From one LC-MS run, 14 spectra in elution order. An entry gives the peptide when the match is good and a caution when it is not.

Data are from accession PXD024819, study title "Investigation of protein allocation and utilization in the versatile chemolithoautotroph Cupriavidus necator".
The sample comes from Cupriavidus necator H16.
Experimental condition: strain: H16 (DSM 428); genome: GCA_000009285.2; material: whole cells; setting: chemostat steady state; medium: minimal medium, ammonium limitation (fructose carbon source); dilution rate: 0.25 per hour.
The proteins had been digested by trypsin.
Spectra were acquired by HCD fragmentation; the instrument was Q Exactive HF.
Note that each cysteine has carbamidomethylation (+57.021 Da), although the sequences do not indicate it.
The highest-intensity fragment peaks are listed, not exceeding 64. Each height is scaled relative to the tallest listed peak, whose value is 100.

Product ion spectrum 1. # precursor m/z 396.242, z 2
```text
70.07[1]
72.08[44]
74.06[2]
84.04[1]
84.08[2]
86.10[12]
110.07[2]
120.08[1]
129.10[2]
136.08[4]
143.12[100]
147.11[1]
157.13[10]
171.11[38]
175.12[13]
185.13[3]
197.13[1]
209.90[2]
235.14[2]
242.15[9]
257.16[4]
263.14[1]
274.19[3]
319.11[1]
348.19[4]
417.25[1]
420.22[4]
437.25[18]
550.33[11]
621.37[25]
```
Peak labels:
175.12  y1 +R
274.19  y2 +V
437.25  y3 +Y
550.33  y4 +L
621.37  y5 +A
171.11  b2 +AV
242.15  b3 +A
257.16  y2-17
420.22  y3-17
143.12  a2
157.13  int. AL-28
185.13  int. AL
235.14  int. YV-28
263.14  int. YV
348.19  int. ALY
72.08  imm(V)
86.10  imm(L/I)
136.08  imm(Y)
Suggested sequence: AVALYVR [0.99]
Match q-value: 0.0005 | From protein: Small ribosomal subunit protein uS2 (rpsB, Q0KA16)

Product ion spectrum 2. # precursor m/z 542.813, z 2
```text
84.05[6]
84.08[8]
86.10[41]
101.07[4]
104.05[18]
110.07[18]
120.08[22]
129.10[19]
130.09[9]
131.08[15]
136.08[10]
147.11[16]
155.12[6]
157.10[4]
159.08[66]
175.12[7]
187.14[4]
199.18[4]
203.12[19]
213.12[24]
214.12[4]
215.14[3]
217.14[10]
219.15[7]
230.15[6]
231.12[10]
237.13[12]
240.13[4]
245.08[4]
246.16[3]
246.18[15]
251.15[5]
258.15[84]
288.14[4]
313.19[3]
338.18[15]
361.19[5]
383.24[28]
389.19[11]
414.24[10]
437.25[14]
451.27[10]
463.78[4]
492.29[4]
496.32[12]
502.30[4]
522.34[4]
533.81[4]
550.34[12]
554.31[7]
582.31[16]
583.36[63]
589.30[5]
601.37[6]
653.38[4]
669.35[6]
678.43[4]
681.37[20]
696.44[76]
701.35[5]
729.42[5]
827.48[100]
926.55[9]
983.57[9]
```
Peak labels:
147.11  y1 +K
246.18  y2 +V
383.24  y3 +H
496.32  y4 +L
583.36  y5 +S
696.44  y6 +L
827.48  y7 +M
414.24  y7(2+)
926.55  y8 +V
463.78  y8(2+)
983.57  y9 +G
492.29  y9(2+)
159.08  b2 +TG
258.15  b3 +V
389.19  b4 +M
589.30  b6 +LS
129.10  y1-18
130.09  y1-17
678.43  y6-18
240.13  b3-18
131.08  a2
230.15  a3
361.19  a4
533.81  parent-18(2+)
157.10  int. GV
203.12  int. VM-28
231.12  int. VM
237.13  int. HV
251.15  int. LH
288.14  int. GVM
338.18  int. SLH
437.25  int. SLHV
451.27  int. LSLH
84.08  imm(K-17)
86.10  imm(L/I)
104.05  imm(M)
110.07  imm(H)
Suggested sequence: TGVMLSLHVK [0.99]
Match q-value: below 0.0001 | From protein: Isocitrate dehydrogenase [NADP] (icd2, Q0JZW1)

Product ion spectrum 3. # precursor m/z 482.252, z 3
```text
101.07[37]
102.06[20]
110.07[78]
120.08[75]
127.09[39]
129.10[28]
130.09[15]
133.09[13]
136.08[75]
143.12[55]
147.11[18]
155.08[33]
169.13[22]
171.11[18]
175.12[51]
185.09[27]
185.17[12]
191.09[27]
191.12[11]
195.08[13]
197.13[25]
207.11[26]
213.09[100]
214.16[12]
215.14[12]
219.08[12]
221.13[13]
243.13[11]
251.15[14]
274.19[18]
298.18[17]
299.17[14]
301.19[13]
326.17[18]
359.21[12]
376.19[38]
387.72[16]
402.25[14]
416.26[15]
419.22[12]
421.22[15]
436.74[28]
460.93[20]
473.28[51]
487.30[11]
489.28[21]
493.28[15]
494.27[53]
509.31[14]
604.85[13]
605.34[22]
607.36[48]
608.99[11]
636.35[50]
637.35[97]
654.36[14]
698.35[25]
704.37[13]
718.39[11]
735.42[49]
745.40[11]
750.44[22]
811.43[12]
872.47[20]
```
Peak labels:
175.12  y1 +R
376.19  y3 +NS
489.28  y4 +I
704.37  y6 +NT
171.11  b2 +GL
299.17  b3 +Q
143.12  a2
101.07  imm(Q)
102.06  imm(E)
Suggested sequence: GLQLEAENTINSR [0.90]
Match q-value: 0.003 | From protein: BON domain-containing protein (H16_A3577, Q0K5T6)

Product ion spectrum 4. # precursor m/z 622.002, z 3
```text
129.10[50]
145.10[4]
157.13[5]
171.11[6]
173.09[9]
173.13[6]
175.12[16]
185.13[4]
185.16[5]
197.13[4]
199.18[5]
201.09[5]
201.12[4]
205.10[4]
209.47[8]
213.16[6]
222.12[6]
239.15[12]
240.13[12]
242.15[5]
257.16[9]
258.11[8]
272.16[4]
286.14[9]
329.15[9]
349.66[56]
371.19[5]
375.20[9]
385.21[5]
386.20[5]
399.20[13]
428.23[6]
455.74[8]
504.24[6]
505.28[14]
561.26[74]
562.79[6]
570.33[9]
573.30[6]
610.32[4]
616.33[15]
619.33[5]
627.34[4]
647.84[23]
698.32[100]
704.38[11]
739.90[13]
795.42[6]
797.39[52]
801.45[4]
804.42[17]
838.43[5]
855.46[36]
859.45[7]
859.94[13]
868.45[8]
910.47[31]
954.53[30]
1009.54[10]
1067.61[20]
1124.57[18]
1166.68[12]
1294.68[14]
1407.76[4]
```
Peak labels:
175.12  y1 +R
375.20  y3 +AE
504.24  y4 +E
561.26  y5 +G
698.32  y6 +H
349.66  y6(2+)
797.39  y7 +V
399.20  y7(2+)
910.47  y8 +L
455.74  y8(2+)
1009.54  y9 +V
505.28  y9(2+)
1124.57  y10 +D
562.79  y10(2+)
619.33  y11(2+) +L
1294.68  y12 +G
647.84  y12(2+)
1407.76  y13 +L
704.38  y13(2+)
739.90  y14(2+) +A
804.42  y15(2+) +E
868.45  y16(2+) +Q
257.16  b2 +KQ
386.20  b3 +E
570.33  b5 +AL
627.34  b6 +G
855.46  b8 +LD
428.23  b8(2+)
954.53  b9 +V
1067.61  b10 +L
1166.68  b11 +V
795.42  y15-18(2+)
859.45  y16-18(2+)
859.94  y16-17(2+)
239.15  b2-18
240.13  b2-17
610.32  b6-17
838.43  b8-17
616.33  parent-17(3+)
157.13  int. AL-28
171.11  int. LG
173.09  int. EA-28
185.13  int. AL
185.16  int. VL-28
201.09  int. EA
213.16  int. VL
242.15  int. ALG
258.11  int. QE
286.14  int. GLD
329.15  int. QEA
371.19  int. EALG
385.21  int. GLDV
Suggested sequence: KQEALGLDVLVHGEAER [0.99]
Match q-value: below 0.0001 | From protein: 5-methyltetrahydropteroyltriglutamate--homocysteine methyltransferase (metE, Q0K0V6)

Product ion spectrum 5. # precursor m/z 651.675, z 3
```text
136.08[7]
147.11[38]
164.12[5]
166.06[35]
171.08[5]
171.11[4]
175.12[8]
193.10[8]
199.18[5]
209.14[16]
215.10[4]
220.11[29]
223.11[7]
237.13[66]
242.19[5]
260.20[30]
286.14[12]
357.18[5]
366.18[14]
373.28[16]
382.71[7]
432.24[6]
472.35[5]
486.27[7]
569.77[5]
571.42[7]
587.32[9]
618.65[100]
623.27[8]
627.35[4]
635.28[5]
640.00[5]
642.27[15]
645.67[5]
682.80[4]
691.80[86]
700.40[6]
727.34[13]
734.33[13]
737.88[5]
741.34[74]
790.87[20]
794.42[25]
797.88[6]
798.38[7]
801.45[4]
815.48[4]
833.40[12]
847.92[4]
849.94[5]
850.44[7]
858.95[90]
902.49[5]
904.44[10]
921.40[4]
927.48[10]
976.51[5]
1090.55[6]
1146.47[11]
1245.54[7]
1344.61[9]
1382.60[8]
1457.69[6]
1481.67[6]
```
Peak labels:
147.11  y1 +K
260.20  y2 +L
373.28  y3 +L
472.35  y4 +V
571.42  y5 +V
815.48  y7 +ED
1090.55  y9 +CD
737.88  y12(2+) +RLD
794.42  y13(2+) +I
858.95  y14(2+) +E
927.48  y15(2+) +H
618.65  y15(3+)
237.13  b2 +VH
366.18  b3 +E
432.24  b7(2+)
569.77  b9(2+) +CD
1382.60  b11 +ED
691.80  b11(2+)
1481.67  b12 +V
741.34  b12(2+)
790.87  b13(2+) +V
242.19  y2-18
849.94  y14-18(2+)
682.80  b11-18(2+)
209.14  a2
645.67  parent-18(3+)
215.10  int. DV
850.44  y14-18(2+) 13C
Suggested sequence: VHEIRLDCDEDVVLLK [0.75]; else VHELRLDCDEDVVLLK [0.25]

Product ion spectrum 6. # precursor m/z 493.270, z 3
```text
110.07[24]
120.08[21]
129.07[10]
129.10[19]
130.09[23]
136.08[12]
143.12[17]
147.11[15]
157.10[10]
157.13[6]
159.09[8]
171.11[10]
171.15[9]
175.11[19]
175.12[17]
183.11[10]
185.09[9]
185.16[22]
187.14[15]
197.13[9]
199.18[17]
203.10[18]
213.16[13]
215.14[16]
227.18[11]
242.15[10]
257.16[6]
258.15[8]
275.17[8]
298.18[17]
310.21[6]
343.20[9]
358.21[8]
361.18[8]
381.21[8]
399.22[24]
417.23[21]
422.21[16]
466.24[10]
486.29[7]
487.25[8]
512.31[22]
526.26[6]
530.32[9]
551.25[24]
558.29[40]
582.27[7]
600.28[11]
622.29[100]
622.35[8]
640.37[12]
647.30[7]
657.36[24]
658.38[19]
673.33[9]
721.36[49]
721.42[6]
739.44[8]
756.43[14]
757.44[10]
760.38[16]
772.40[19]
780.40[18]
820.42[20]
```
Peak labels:
147.11  y1 +K
275.17  y2 +Q
422.21  y3 +M(ox)
551.25  y4 +E
622.29  y5 +A
721.36  y6 +V
361.18  y6(2+)
820.42  y7 +V
203.10  b2 +TT
417.23  b4 +LT
530.32  b5 +L
658.38  b6 +Q
757.44  b7 +V
129.10  y1-18
130.09  y1-17
257.16  y2-18
258.15  y2-17
358.21  y3-64
487.25  y4-64
558.29  y5-64
657.36  y6-64
756.43  y7-64
185.09  b2-18
298.18  b3-18
399.22  b4-18
512.31  b5-18
640.37  b6-18
739.44  b7-18
175.11  a2
143.12  int. VA-28
171.11  int. VA
187.14  int. TL-28
197.13  int. TL-18
215.14  int. TL
242.15  int. LQ
343.20  int. TLQ
Suggested sequence: TTLTLQVVAEM(ox)QK [0.99]
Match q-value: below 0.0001 | From protein: Protein RecA (recA, Q0KE78)

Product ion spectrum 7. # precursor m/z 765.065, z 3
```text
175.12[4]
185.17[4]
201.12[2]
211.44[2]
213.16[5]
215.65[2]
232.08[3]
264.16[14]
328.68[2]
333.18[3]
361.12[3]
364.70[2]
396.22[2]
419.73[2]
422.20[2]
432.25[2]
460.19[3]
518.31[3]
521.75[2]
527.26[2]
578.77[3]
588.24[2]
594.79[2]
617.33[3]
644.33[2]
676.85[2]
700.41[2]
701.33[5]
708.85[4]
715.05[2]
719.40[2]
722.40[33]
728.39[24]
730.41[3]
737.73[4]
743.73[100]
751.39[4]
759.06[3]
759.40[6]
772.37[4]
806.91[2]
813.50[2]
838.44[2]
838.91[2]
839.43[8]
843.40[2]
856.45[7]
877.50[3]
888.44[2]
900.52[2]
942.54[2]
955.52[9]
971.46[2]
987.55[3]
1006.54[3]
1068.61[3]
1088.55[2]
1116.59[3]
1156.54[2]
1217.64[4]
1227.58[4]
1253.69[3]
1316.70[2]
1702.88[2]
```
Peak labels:
175.12  y1 +R
518.31  y4 +PFV
877.50  y7 +IM(ox)V
1006.54  y8 +E
264.16  b4(2+)
328.68  b5(2+) +E
594.79  b10(2+)
644.33  b11(2+) +V
708.85  b12(2+) +E
838.91  b14(2+) +IM(ox)
888.44  b15(2+) +V
700.41  y6-64
813.50  y7-64
942.54  y8-64
1702.88  y15-64
743.73  parent-64(3+)
759.06  parent-18(3+)
759.40  parent-18(3+) 13C
Suggested sequence: RVRDEM(ox)GLTNVEIM(ox)VPFVR [0.90]
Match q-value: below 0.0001 | From protein: Phosphoenolpyruvate synthase (ppsA, Q0KA33)
Probably co-isolated: LVVTESGILGQADVK, 2+, precursor 764.93. Ions: b2 213.16, y4 432.25, y6 617.33, y7 730.41, y9 900.52, y10 987.55, y11 1116.59, y12 1217.64, y13 1316.70

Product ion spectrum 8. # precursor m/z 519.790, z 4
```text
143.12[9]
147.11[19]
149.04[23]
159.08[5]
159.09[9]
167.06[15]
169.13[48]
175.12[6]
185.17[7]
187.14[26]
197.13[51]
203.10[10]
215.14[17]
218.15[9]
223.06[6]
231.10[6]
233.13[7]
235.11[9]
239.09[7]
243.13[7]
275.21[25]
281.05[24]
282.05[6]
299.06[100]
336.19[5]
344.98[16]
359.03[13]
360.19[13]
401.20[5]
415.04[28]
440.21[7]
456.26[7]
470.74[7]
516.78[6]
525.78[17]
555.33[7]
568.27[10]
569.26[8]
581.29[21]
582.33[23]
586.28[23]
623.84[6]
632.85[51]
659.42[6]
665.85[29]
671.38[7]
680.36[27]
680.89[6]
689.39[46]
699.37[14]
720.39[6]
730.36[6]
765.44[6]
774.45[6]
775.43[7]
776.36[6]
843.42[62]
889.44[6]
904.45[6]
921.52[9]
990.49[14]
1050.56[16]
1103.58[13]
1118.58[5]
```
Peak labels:
147.11  y1 +K
275.21  y2 +K
659.42  y5 +RID
774.45  y6 +D
921.52  y7 +F
1050.56  y8 +E
525.78  y8(2+)
582.33  y9(2+) +I
632.85  y10(2+) +T
689.39  y11(2+) +L
159.08  b2 +TG
401.20  b4 +IE
586.28  b6 +QG
699.37  b7 +I
516.78  y8-18(2+)
623.84  y10-18(2+)
765.44  y13-18(2+)
568.27  b6-18
569.26  b6-17
671.38  a7
Suggested sequence: TGIEQGILTIEFDRIDKK [0.99]
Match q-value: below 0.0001 | From protein: Enoyl-CoA hydratase (H16_A0464, Q0KEF7)

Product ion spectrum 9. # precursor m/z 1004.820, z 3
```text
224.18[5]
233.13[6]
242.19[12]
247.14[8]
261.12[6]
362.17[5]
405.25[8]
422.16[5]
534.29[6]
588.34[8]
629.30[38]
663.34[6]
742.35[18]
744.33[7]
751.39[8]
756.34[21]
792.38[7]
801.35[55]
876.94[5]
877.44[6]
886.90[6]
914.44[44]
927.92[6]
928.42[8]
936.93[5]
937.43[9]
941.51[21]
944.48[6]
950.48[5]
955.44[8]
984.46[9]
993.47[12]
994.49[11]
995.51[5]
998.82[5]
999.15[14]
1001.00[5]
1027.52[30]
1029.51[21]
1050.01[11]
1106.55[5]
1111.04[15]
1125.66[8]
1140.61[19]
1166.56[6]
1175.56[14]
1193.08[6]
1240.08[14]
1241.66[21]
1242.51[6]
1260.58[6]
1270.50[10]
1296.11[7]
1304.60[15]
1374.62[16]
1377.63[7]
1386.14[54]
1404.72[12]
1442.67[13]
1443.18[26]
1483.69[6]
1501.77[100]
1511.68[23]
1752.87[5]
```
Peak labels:
629.30  y5
744.33  y6 +D
801.35  y7 +G
914.44  y8 +I
1027.52  y9 +L
1140.61  y10 +L
1241.66  y11 +T
1404.72  y12 +Y
1501.77  y13 +P
751.39  y13(2+)
1752.87  y16 +GGH
876.94  y16(2+)
950.48  y17(2+) +F
1001.00  y18(2+) +T
1029.51  y19(2+) +G
1111.04  y20(2+) +Y
1175.56  y21(2+) +E
1240.08  y22(2+) +E
1304.60  y23(2+) +E
1386.14  y24(2+) +Y
1442.67  y25(2+) +I
242.19  b2 +KI
405.25  b3 +Y
534.29  b4 +E
663.34  b5 +E
792.38  b6 +E
955.44  b7 +Y
1260.58  b10 +GTF
1374.62  b12 +GG
1511.68  b13 +H
756.34  b13(2+)
936.93  b16(2+) +PYT
993.47  b17(2+) +L
1050.01  b18(2+) +L
1106.55  b19(2+) +I
1166.56  y21-18(2+)
1377.63  y24-17(2+)
224.18  b2-18
937.43  b7-18
927.92  b16-18(2+)
984.46  b17-18(2+)
1483.69  a13
998.82  parent-18(3+)
999.15  parent-17(3+)
233.13  int. PY-28
261.12  int. PY
362.17  int. PYT
422.16  int. YEE
588.34  int. PYTLL
877.44  y16(2+) 13C
928.42  b16-18(2+) 13C
1443.18  y25(2+) 13C
Suggested sequence: KIYEEEYGTFGGHPYTLLIGDYSFGR [0.99]
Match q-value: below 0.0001 | From protein: Type VI secretion system contractile sheath large subunit (tssC, Q0JYF9)

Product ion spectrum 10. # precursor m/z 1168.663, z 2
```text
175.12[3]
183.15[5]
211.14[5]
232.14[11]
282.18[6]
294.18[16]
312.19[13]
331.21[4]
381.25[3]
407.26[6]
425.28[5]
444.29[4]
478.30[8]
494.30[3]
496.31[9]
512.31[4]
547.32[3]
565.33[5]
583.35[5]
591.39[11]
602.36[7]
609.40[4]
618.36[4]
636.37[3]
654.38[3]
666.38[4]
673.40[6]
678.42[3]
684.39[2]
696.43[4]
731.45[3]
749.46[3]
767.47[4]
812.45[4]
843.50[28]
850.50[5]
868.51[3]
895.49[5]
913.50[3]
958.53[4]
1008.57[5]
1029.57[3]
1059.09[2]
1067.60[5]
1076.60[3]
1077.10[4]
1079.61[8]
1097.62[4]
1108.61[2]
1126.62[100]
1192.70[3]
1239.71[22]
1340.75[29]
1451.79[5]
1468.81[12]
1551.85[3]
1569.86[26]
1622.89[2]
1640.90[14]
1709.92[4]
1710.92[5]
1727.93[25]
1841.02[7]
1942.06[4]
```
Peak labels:
175.12  y1 +R
232.14  y2 +G
331.21  y3 +V
444.29  y4 +L
602.36  y6 +GT
673.40  y7 +A
843.50  y9 +GL
958.53  y10 +D
1029.57  y11 +A
1126.62  y12 +P
1239.71  y13 +L
1340.75  y14 +T
1468.81  y15 +Q
1569.86  y16 +T
1640.90  y17 +A
1727.93  y18 +S
1841.02  y19 +L
1942.06  y20 +T
1076.60  y22(2+) +PL
282.18  b3 +ALP
496.31  b5 +LT
609.40  b6 +L
696.43  b7 +S
767.47  b8 +A
868.51  b9 +T
1097.62  b11 +QT
1108.61  y12-18
1451.79  y15-17
1551.85  y16-18
1622.89  y17-18
1709.92  y18-18
1710.92  y18-17
1067.60  y22-18(2+)
478.30  b5-18
591.39  b6-18
678.42  b7-18
749.46  b8-18
850.50  b9-18
1079.61  b11-18
1192.70  b12-18
183.15  int. LP-28
211.14  int. LP
294.18  int. PLT-18
312.19  int. PLT
425.28  int. LPLT
512.31  int. PLTLS
583.35  int. PLTLSA
1077.10  y22(2+) 13C
Suggested sequence: ALPLTLSATQTLPADGLAGTLVGR [0.99]
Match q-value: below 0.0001 | From protein: Fumarylacetoacetate hydrolase (H16_B0324, Q0K4F0)

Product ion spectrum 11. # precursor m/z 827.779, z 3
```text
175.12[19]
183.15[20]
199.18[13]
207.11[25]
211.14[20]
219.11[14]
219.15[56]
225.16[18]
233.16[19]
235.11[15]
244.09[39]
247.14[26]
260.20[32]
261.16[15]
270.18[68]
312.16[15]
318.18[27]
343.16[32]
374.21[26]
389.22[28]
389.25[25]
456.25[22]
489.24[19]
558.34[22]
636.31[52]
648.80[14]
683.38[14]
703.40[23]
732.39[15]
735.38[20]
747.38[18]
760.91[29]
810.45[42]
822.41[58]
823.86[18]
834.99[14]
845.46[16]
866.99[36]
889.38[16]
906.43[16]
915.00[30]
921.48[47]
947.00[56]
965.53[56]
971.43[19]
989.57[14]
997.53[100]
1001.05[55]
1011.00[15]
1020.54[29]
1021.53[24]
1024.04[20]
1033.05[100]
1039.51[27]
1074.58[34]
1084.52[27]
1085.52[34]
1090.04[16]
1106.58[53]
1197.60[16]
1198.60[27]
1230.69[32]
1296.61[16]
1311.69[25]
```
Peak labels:
260.20  y2 +LK
989.57  y9
703.40  y12(2+) +LM(ox)R
760.91  y13(2+) +D
810.45  y14(2+) +V
866.99  y15(2+) +L
947.00  y16(2+) +C
997.53  y17(2+) +T
1033.05  y18(2+) +A
1106.58  y19(2+) +F
270.18  b3 +VGL
834.99  y15-64(2+)
915.00  y16-64(2+)
965.53  y17-64(2+)
1001.05  y18-64(2+)
1024.04  y18-18(2+)
1074.58  y19-64(2+)
318.18  int. GLF
389.22  int. GLFA
Suggested sequence: VGLFATCLVDLM(ox)RPEIGFSVLK [0.90]
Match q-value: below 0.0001 | From protein: (Fe-S)-binding protein (H16_A1390, Q0KBU5)

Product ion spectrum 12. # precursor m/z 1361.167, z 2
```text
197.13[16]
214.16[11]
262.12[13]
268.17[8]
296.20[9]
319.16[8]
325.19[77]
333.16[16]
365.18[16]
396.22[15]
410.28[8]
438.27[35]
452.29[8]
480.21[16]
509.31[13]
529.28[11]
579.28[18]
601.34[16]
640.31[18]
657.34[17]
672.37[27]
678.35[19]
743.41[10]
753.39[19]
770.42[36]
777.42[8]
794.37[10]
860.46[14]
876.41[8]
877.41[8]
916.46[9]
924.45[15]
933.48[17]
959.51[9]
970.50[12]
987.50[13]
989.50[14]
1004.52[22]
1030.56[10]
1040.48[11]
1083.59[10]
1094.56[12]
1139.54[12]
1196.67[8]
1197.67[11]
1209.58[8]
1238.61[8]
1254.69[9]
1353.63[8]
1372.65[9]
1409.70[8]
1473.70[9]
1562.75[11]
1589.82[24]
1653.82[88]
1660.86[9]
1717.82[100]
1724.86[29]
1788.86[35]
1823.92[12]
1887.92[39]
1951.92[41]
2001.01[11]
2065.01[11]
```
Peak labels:
365.18  y3 +AM(ox)K
480.21  y4 +D
579.28  y5 +V
678.35  y6 +V
777.42  y7 +V
924.45  y8 +M(ox)
1094.56  y10 +AV
1209.58  y11 +D
1372.65  y12 +Y
1473.70  y13 +T
1717.82  y15 +PF
1788.86  y16 +A
1951.92  y17 +Y
2065.01  y18 +I
262.12  b2 +FN
333.16  b3 +A
529.28  b5 +PV
657.34  b6 +Q
770.42  b7 +I
933.48  b8 +Y
1004.52  b9 +A
860.46  y8-64
1030.56  y10-64
1409.70  y13-64
1653.82  y15-64
1724.86  y16-64
1887.92  y17-64
2001.01  y18-64
640.31  b6-17
753.39  b7-17
916.46  b8-17
987.50  b9-17
197.13  int. PV
268.17  int. APV
325.19  int. PVQ
396.22  int. APVQ
438.27  int. PVQI
601.34  int. PVQIY
672.37  int. PVQIYA
Suggested sequence: FNAPVQIYAPFTYDAVM(ox)VVVDAM(ox)K [0.99]
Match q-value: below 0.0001 | From protein: ABC-type transporter, periplasmic component: HAAT family (livK2, Q0K7B6)

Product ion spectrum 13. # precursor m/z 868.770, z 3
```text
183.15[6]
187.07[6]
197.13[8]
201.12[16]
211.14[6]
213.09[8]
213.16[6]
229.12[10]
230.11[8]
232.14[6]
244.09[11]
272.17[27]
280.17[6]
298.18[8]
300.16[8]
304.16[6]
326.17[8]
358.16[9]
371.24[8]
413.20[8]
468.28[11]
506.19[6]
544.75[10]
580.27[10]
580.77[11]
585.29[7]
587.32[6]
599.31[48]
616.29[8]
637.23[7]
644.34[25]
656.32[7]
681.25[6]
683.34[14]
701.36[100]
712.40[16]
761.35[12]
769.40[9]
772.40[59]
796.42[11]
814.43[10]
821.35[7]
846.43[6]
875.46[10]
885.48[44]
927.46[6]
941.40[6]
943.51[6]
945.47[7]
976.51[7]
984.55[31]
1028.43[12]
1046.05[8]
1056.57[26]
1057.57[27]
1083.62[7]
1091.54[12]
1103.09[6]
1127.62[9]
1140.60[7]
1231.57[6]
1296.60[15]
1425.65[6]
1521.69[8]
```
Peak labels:
272.17  y2 +PR
371.24  y3 +V
587.32  y5 +SE
644.34  y6 +G
772.40  y8 +AG
885.48  y9 +L
984.55  y10 +V
1083.62  y11 +V
814.43  b8
945.47  b9 +M
1521.69  b14
213.09  b2-18
326.17  b3-18
413.20  b4-18
683.34  b7-18
796.42  b8-18
927.46  b9-18
197.13  int. VP
201.12  int. IS
213.16  int. VL
229.12  int. EV
244.09  int. DQ
506.19  int. DQFD
Suggested sequence: ETISAQALMDQFDAVVLAGGSEVPR [0.90]
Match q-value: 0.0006 | From protein: Glutamate synthase [NADPH] small chain (gltD, Q0K673)
Probably co-isolated: GELGEVAIM(ox)NLADALDTYIPTPER, 3+, precursor 868.77. Ions: b2 187.07, b3 300.16, y2 304.16, b6 585.29, y5 599.31, b7 656.32, y6 712.40, b8 769.40, y7 875.46, y8 976.51, y9 1091.54

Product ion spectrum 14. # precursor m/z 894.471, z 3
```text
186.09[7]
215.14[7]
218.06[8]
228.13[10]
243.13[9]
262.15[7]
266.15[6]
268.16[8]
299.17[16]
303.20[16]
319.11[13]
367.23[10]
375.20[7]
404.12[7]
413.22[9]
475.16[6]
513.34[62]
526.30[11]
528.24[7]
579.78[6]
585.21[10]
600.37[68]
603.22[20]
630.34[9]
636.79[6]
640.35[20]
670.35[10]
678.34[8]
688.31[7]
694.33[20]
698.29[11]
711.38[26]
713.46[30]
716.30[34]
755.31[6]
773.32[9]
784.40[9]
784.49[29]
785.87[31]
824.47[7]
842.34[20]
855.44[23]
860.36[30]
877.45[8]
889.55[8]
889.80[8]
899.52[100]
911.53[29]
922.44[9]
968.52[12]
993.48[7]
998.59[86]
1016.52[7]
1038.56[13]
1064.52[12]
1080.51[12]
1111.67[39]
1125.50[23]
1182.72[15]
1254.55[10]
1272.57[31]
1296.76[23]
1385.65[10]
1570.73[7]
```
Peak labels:
303.20  y3 +GVK
513.34  y5 +PL
600.37  y6 +S
713.46  y7 +L
784.49  y8 +A
899.52  y9 +D
998.59  y10 +V
1111.67  y11 +L
1182.72  y12 +A
1296.76  y13 +N
911.53  y18(2+)
218.06  b2 +GC
404.12  b4 +GE
475.16  b5 +A
603.22  b7 +GA
716.30  b8 +I
773.32  b9 +G
860.36  b10 +S
1125.50  b13 +PPA
1272.57  b14 +F
1385.65  b15 +I
1570.73  b17 +NA
585.21  b7-18
698.29  b8-18
755.31  b9-18
842.34  b10-18
1254.55  b14-18
688.31  a8
186.09  int. NA
228.13  int. IN
266.15  int. PPA
268.16  int. PLG
299.17  int. INA
367.23  int. PLGV
375.20  int. FIN
413.22  int. PPAF
526.30  int. PPAFI
640.35  int. PPAFIN
Suggested sequence: GCGEAGAIGSPPAFINALVDALSPLGVK [0.99]
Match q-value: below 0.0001 | From protein: Aerobic-type carbon monoxide dehydrogenase homolog, large subunit (coxL1, Q0KEI3)